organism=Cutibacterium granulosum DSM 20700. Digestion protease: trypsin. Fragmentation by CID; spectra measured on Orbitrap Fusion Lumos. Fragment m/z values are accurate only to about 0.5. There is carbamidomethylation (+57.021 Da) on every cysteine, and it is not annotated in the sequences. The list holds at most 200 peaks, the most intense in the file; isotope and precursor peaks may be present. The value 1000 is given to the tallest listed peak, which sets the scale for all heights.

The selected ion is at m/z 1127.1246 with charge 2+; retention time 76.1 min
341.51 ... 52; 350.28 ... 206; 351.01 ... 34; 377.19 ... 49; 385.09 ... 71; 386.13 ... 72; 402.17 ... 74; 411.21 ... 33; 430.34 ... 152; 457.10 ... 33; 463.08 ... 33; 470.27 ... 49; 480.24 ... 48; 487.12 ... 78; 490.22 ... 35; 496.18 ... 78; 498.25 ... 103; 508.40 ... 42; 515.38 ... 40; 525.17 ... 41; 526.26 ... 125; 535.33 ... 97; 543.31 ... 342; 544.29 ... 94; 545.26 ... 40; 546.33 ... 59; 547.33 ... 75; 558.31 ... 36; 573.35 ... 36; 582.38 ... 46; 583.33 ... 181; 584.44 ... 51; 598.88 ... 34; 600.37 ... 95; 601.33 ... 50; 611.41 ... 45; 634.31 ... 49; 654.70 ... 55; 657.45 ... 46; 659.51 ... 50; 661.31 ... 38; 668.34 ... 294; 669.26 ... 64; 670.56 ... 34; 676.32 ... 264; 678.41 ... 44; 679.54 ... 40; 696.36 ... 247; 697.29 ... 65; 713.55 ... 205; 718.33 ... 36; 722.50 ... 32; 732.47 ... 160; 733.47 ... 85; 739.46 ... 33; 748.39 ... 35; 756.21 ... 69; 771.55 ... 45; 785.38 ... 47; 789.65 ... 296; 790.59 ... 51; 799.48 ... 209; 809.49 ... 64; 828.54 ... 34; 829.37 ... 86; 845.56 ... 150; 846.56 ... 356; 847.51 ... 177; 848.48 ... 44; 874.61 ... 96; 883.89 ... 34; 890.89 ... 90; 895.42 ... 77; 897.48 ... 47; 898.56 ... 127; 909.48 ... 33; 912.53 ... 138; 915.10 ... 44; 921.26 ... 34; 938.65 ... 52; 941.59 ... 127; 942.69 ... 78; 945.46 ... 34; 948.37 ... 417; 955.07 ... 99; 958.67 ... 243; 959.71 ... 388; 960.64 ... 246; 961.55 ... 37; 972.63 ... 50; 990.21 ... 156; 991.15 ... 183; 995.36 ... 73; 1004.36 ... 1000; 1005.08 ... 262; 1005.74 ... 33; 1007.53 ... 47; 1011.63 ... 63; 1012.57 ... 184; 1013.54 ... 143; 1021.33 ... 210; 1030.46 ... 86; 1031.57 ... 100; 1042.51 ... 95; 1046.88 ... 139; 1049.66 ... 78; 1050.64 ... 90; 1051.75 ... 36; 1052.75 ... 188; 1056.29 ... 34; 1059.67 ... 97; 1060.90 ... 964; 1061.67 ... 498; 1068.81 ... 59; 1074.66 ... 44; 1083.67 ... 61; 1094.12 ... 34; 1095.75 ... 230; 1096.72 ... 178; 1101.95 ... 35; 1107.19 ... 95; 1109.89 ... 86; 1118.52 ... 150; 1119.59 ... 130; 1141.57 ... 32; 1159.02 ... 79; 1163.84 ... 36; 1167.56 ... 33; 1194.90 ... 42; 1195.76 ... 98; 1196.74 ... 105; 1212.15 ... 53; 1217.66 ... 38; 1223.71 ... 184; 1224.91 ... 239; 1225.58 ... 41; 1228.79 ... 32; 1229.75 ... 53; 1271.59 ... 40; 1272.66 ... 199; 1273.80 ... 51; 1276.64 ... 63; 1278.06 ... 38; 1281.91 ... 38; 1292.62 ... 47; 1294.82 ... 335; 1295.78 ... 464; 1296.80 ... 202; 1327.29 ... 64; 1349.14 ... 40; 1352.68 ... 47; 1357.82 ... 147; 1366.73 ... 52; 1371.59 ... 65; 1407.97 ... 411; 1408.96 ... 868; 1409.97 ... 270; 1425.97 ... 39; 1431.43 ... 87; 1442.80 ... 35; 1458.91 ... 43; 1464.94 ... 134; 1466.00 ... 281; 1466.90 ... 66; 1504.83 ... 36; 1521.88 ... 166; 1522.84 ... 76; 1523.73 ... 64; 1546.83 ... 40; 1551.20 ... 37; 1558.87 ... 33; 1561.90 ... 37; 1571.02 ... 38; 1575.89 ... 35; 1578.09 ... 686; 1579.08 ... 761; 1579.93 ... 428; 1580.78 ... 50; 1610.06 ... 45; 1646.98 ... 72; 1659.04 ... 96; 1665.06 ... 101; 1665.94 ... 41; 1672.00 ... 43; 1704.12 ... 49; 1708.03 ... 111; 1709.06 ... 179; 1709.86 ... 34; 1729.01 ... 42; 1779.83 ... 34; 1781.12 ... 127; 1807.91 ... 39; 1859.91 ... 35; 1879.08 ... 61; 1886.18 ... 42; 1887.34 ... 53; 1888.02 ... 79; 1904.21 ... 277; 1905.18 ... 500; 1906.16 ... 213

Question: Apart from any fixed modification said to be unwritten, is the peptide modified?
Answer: No modifications to list.

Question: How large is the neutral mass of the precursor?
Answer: Applying (m/z − 1.00728) × 2 yields 2252.235 Da.

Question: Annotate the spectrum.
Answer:
mz,ion
350.28,b(3)
546.33,b(5)
676.32,y(6)
732.47,b(6)
733.47,b(6) M+1
771.55,y(7)-H2O
789.65,y(7)
790.59,y(7) M+1
845.56,b(7)
846.56,y(8)
847.51,y(8) M+1
941.59,y(9)-H2O
958.67,b(8)
959.71,y(9)
960.64,y(9) M+1
1004.36,b(18) 2+
1021.33,y(18) 2+
1030.46,y(10)
1060.90,b(19) 2+
1095.75,b(9)
1096.72,b(9) M+1
1118.52,p-H2O 2+
1223.71,b(10)
1294.82,b(11)
1295.78,y(12)
1296.80,y(12) M+1
1407.97,b(12)
1408.96,y(13)
1409.97,y(13) M+1
1464.94,b(13)
1521.88,y(14)
1522.84,y(14) M+1
1578.09,b(14)
1579.08,b(14) M+1
1665.06,b(15)
1665.94,b(15) M+1
1708.03,y(15)
1886.18,y(17)-H2O
1904.21,y(17)

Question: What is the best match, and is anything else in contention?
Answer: IVHPVWLLHQALGLSDNLLD, 99%